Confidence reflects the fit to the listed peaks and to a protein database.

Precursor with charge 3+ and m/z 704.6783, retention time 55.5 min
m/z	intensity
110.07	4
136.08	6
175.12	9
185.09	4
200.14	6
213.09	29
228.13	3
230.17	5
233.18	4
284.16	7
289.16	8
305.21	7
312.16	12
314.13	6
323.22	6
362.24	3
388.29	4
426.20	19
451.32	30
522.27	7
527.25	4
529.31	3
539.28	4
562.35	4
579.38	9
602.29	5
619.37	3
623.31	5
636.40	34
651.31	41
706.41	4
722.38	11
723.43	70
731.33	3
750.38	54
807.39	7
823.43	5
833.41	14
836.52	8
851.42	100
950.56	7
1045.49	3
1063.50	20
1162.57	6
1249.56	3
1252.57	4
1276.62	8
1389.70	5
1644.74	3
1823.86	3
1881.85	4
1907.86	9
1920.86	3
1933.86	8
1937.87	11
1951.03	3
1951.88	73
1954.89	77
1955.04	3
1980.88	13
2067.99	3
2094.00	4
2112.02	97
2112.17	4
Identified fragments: nothing assigned
Peptide call: no reliable match

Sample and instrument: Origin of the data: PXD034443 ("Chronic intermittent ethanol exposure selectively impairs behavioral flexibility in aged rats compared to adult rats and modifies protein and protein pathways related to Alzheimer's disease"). Origin (species): Rattus norvegicus. Recorded for this sample: material: hippocampus; time: aged (70 weeks old at start); tmt mix: ethanol gavage and water gavage rats; fraction: 20. The proteins underwent trypsin digestion. MS instrument: Q Exactive HF.